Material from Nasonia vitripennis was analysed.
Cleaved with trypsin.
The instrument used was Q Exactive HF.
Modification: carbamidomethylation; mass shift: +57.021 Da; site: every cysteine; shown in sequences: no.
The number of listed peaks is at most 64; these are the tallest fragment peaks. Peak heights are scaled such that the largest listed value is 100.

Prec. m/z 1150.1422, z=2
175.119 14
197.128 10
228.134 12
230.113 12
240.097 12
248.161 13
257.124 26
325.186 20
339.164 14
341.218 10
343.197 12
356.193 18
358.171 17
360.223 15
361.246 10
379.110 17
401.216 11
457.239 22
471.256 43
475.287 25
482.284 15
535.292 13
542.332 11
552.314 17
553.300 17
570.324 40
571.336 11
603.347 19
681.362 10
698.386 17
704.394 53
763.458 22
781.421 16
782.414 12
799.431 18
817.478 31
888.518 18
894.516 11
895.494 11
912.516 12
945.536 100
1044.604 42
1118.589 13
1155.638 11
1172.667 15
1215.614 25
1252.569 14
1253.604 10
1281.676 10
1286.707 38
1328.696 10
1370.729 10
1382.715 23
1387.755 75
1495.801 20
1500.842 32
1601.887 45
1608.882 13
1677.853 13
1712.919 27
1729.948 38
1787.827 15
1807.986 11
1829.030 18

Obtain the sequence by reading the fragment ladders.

Since the precursor at m/z 1150.1422 has charge 2+, its neutral mass is 2298.270 Da.

Series: y; read from: C-terminus; start: water plus a proton (19.018):
y2 248.161: +229.143 = possibly K + T
y3 361.246: +113.085 = L/I
y4 475.287: +114.041 = N
y5 603.347: +128.060 = Q
y6 704.394: +101.047 = T
y7 817.478: +113.084 = L/I
y8 888.518: +71.040 = A
y9 945.536: +57.018 = G
y10 1044.604: +99.068 = V
y11 1172.667: +128.063 = Q
y12 1286.707: +114.040 = N
y13 1387.755: +101.048 = T
y14 1500.842: +113.087 = L/I
y15 1601.887: +101.045 = T
y16 1729.948: +128.061 = Q
y17 1829.030: +99.082 = V
Step from the last y ion to MH+: 470.25 = a gap (residues unknown)

Reading the b ions from the N-terminus, with a proton (1.007) as the start:
b(n) 343.197: +342.190 = possibly R + W
b(n) 471.256: +128.059 = Q
b(n) 570.324: +99.068 = V
b(n) 698.386: +128.062 = Q
b(n) 799.431: +101.045 = T
b(n) 912.516: +113.085 = L/I

These steps get as far as <gap 342.190>QVQTLTNQVGALTQNL<gap 229.143>, leaving the gaps open. Any L could be I.

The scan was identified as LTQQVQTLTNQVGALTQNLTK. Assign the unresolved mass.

342.190 = LTQ (calculated 342.190)
229.143 = TK (calculated 229.143)
The peptide's calculated mass is 2298.254 Da.

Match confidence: 90%
Fragment ions: 197.128 [b2-H2O], 228.134 [int. QV], 230.113 [int. TQ], 248.161 [y2], 257.124 [int. QQ], 325.186 [b3-H2O], 341.218 [int. VGAL], 343.197 [b3], 356.193 [int. QQV], 358.171 [int. TQQ], 361.246 [y3], 457.239 [int. TQQV], 471.256 [b4], 475.287 [y4], 542.332 [a5], 552.314 [b5-H2O], 553.300 [b5-NH3], 570.324 [b5], 603.347 [y5], 681.362 [b6-NH3], 698.386 [b6], 704.394 [y6], 781.421 [b7-H2O], 799.431 [b7], 817.478 [y7], 888.518 [y8], 895.494 [b8-NH3], 912.516 [b8], 945.536 [y9], 1044.604 [y10], 1155.638 [y11-NH3], 1172.667 [y11], 1286.707 [y12], 1370.729 [y13-NH3], 1387.755 [y13], 1500.842 [y14], 1601.887 [y15], 1712.919 [y16-NH3], 1729.948 [y16], 1829.030 [y17]